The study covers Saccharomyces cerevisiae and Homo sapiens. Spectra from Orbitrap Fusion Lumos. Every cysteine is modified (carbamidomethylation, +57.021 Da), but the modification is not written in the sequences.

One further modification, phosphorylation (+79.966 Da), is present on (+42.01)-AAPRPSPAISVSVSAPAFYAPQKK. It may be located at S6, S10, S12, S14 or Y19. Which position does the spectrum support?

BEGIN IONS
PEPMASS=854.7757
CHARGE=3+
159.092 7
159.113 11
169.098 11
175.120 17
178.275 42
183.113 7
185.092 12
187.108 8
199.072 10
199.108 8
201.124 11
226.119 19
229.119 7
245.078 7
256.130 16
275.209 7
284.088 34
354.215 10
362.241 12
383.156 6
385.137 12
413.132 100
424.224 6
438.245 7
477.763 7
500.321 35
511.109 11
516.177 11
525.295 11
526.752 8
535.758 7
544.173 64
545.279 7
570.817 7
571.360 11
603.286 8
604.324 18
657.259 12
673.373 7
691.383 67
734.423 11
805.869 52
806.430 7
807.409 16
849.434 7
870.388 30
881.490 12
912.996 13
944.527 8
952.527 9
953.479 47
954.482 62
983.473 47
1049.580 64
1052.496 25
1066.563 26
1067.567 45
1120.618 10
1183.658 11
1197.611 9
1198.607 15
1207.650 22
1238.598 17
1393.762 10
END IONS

The residue carrying it is S6: (+42.01)-AAPRPS(+79.97)PAISVSVSAPAFYAPQKK. Ion evidence (b8 at 870.388 and b9 at 983.473) fits S6, not S10. Supporting ion data: b8 at 870.388, b9 at 983.473 and y13 at 1393.762. Fit: S6, not S12. Localization to S6 is in line with b8 at 870.388, b9 at 983.473 and y11 at 1207.650; localization to S14 is not.

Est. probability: 99%
Interpreted peaks: y2 = 275.209, y4 = 500.321, y5 = 571.360, y6 = 734.423, y7 = 881.490, y8 = 952.527, y9 = 1049.580, y9^2 = 525.295, y10 = 1120.618, y11 = 1207.650, y11^2 = 604.324, y13 = 1393.762, b2 = 185.092, b4 = 438.245, b8 = 870.388, b9 = 983.473, b10^2 = 535.758, b10-H2O = 1052.496, b10-H2O^2 = 526.752, b12-H2O = 1238.598, int(SAP) = 256.130, int(PQK) = 354.215